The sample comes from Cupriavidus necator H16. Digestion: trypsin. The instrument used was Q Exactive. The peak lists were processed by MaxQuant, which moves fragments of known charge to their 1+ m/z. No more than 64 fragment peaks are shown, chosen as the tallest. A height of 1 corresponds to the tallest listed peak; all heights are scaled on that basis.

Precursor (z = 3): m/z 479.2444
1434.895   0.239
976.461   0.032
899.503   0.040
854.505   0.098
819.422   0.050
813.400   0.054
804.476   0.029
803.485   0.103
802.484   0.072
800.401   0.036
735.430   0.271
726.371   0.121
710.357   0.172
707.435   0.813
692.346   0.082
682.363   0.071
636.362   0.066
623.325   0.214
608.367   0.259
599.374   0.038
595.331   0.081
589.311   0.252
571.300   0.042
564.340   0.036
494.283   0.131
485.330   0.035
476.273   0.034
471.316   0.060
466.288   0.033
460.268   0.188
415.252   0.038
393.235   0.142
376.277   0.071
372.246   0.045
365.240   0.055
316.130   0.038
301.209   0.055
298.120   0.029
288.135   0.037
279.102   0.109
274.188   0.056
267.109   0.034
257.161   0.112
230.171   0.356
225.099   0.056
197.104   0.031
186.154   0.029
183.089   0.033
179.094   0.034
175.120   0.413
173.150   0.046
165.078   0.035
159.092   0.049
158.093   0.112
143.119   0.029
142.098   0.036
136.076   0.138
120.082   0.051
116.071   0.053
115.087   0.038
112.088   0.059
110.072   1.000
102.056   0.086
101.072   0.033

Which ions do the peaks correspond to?
y1 +R: 175.120
y2 +V: 274.188
y3 +W: 460.268
y4 +E: 589.311
y5 +H: 726.371
y6 +S: 813.400
b1 +(tmt)-Y: 393.235
b2 +T: 494.283
b3 +E: 623.325
b4 +S: 710.357
b6 +HE: 976.461
y1-NH3: 158.093
y2-NH3: 257.161
y4-H2O: 571.300
b2-H2O: 476.273
b4-H2O: 692.346
a1: 365.240
a2: 466.288
a3: 595.331
a4: 682.363
SH-CO internal: 197.104
SH internal: 225.099
HE internal: 267.109
EW-CO internal: 288.135
EW-H2O internal: 298.120
EW internal: 316.130
immonium E: 102.056
immonium H: 110.072
immonium R-NH3: 112.088
immonium Y: 136.076
immonium W: 159.092
cleaved tag: 230.171

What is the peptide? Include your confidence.
(tmt)-YTESHEWVR (prob. 99%)

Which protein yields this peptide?
Glycine cleavage system H protein (gcvH, Q0K5P4), residues 9 to 17.

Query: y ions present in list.
y1, y2, y3, y4, y5 and y6.

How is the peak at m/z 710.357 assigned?
m/z 710.357 is identified as b4, representing the first 4 residues (YTES), charge 1+.

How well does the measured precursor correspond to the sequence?
Compared with the calculated m/z (479.2438), the error amounts to +1.3 ppm.